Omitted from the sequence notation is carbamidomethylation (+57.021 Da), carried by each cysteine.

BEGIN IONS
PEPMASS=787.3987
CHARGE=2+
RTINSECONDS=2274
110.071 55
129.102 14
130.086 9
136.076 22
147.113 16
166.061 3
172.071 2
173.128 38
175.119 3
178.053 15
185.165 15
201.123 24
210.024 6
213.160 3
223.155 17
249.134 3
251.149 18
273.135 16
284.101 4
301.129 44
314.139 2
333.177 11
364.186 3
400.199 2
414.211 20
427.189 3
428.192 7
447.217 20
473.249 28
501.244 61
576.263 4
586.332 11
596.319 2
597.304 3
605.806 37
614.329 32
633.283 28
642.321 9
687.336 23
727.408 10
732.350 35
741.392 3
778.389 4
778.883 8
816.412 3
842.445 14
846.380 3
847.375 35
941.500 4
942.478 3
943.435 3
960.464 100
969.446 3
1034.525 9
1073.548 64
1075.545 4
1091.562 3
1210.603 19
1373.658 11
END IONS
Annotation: 147.11 y1; 333.18 y3; 447.22 y4; 576.26 y5; 633.28 y6; 732.35 y7; 847.38 y8; 960.46 y9; 1073.55 y10; 1210.60 y11; 605.81 y11++; 1373.66 y12; 687.34 y12++; 201.12 b2; 364.19 b3; 501.24 b4; 614.33 b5; 727.41 b6; 842.45 b7; 941.50 b8; 129.10 y1-H2O; 130.09 y1-NH3; 943.44 y9-NH3; 596.32 b5-H2O; 173.13 a2; 473.25 a4; 586.33 a5; 778.39 parent-H2O++; 778.88 parent-NH3++; 172.07 int NG; 223.16 int HI-CO; 251.15 int HI; 273.14 int YH-CO; 301.13 int YH; 400.20 int VYH; 414.21 int YHI; 110.07 imm(H); 136.08 imm(Y)
Peptide call: TVYHILDVGENGEK (prob. 0.99)
Elemental formula: C69H108N18O24 | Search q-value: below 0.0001 | Protein match: Luciferase-like monooxygenase (RAM_02925, A0A9R0NR31) | Location: 231-244 | Residues the ladder does not order: T1-V2, G12-E13

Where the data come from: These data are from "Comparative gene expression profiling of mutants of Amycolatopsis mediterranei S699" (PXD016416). Origin (species): Amycolatopsis mediterranei S699. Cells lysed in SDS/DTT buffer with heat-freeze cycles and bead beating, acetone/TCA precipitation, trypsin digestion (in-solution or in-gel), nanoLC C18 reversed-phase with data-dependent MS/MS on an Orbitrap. Proteolysis: trypsin. Data were collected on Q Exactive.